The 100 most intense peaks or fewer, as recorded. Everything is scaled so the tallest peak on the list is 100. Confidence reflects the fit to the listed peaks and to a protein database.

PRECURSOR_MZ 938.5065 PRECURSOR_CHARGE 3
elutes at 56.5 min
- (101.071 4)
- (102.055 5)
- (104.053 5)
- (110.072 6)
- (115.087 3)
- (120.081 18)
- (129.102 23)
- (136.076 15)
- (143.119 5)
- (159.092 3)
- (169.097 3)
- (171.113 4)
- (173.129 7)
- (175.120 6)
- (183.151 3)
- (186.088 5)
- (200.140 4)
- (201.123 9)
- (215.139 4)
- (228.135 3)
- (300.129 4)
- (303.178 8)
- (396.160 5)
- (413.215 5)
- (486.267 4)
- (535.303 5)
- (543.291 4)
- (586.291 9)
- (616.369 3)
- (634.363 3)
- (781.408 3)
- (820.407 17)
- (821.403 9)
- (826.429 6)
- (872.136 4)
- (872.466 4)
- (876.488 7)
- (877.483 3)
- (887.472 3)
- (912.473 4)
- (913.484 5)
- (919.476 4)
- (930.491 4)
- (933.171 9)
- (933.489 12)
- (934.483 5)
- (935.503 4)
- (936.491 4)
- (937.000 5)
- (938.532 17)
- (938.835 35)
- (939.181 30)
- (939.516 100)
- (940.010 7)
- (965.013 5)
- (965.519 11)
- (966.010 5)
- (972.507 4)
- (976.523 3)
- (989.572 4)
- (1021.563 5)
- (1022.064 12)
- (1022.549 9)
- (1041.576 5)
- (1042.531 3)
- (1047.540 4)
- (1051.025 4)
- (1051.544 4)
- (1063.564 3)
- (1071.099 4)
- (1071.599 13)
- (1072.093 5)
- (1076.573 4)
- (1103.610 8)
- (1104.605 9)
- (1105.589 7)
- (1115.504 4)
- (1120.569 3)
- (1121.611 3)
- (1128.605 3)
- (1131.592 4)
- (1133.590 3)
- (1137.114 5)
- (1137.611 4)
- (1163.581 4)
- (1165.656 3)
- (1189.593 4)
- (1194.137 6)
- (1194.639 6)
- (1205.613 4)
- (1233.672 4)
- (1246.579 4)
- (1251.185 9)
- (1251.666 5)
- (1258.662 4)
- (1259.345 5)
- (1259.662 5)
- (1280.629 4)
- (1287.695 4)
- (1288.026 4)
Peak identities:
175.12 → y1 +R
535.30 → y5
634.36 → y6 +V
876.49 → y8 +EI
989.57 → y9 +L
1103.61 → y10 +N
616.37 → y11^2 +K
936.49 → y17^2
965.01 → y18^2 +G
1021.56 → y19^2 +I
1071.10 → y20^2 +V
201.12 → b2 +SL
1041.58 → b10
1128.61 → b11 +S
1131.59 → b21-NH3^2
173.13 → a2
102.06 → imm. E
104.05 → imm. M
120.08 → imm. F
937.00 → y17^2 isotope
1022.06 → y19^2 isotope
1104.61 → y10 isotope
Possible identities: {"SLLNNMVIGVSEGFVKNLEIVGVGFR with a sodium ion in place of a proton (+21.982 Da) (unlocalised)": "probable"}
Organism: Akkermansia muciniphila | Measured neutral mass: 2812.498 Da

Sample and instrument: The specimen is from Akkermansia muciniphila ATCC BAA-835. Sample details: strain: MucT (ATCC BAA-835); material: cells; medium: basal medium; treatment: vehicle control; time: 12 h. The peptides result from digestion with trypsin. These are HCD spectra acquired on Orbitrap Exploris 480.